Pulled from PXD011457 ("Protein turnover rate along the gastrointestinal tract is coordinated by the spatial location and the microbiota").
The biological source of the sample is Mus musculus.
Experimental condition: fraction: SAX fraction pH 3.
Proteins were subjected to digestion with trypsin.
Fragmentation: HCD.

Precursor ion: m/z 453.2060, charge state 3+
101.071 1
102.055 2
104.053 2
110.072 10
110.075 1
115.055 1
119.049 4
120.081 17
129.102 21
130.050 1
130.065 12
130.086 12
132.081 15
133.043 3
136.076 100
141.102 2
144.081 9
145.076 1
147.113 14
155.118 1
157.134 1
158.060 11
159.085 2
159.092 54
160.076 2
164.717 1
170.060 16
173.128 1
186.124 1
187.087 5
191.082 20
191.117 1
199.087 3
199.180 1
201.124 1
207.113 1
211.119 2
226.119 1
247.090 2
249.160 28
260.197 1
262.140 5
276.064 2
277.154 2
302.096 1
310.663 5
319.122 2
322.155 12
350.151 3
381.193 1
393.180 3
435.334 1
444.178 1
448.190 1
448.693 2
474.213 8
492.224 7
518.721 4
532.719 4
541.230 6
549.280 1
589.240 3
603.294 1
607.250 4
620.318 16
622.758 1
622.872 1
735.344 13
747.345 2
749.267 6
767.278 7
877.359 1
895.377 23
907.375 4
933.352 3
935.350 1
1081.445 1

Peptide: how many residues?
10 residues in total.

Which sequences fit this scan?
LYWC[+57.0215]DARMDK
Probability: 99%
Other candidates: none

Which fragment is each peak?
mz,ion
104.053,Imm-M
129.102,y1-H2O
130.086,y1-NH3
133.043,Imm-C(cam)
136.076,Imm-Y
147.113,y1
159.092,Imm-W
249.160,a2
262.140,y2
276.064,int C[+57.0215]D
277.154,b2
310.663,y5++
322.155,int YW-CO
350.151,int YW
393.180,y3
448.190,y7++
474.213,b7-H2O++
532.719,y8-NH3++
541.230,y8++
549.280,y4
603.294,y5-NH3
620.318,y5
622.758,y9++
735.344,y6
877.359,y7-H2O
895.377,y7
1081.445,y8